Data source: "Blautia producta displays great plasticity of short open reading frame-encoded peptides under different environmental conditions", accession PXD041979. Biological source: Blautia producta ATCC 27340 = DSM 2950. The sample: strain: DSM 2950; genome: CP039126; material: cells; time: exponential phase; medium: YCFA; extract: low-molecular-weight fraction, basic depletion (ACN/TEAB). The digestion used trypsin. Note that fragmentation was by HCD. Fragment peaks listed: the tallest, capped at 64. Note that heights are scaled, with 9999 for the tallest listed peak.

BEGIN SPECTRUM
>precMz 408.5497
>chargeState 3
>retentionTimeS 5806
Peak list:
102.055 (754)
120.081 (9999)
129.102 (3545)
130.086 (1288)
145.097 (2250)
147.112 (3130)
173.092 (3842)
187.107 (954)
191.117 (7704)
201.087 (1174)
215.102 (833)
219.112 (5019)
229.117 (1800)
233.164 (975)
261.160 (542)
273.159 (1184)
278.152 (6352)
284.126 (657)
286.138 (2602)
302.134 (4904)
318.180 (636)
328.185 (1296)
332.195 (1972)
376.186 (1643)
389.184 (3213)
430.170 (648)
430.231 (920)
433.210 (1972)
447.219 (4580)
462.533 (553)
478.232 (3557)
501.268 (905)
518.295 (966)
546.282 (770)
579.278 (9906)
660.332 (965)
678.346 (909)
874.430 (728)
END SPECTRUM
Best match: AFIDVVTAEMK
Chance of being right: 99%
Mods: none
Molecular formula: C55H90N12O17S
Calculated monoisotopic mass: 1222.6268 Da
Share of listed intensity explained: 88%
Cleavages seen: 8 of 10
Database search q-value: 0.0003
Protein: HU family DNA-binding protein (GXM18_22690, A0ABX6JHC0)
Position in protein: 27-37
Protein's organism: Blautia producta
Observed mass: 1222.627 Da
Residues the ladder does not order: A1-F2, A8-E9
Ion assignments:
- E immonium, 102.055
- F immonium, 120.081
- y1-H2O+, 129.102
- y1-NH3+, 130.086
- internal TA-CO, 145.097
- y1+, 147.112
- internal TA, 173.092
- internal DV-CO, 187.107
- a2+, 191.117
- internal AE, 201.087
- internal DV, 215.102
- b2+, 219.112
- internal ID, 229.117
- internal FI-CO, 233.164
- internal FI, 261.160
- y2+, 278.152
- internal TAE, 302.134
- internal IDV, 328.185
- b3+, 332.195
- internal FID, 376.186
- y3-H2O+, 389.184
- b4+, 447.219
- y4+, 478.232
- y5+, 579.278
- y6-H2O+, 660.332
- y6+, 678.346
- y8-H2O+, 874.430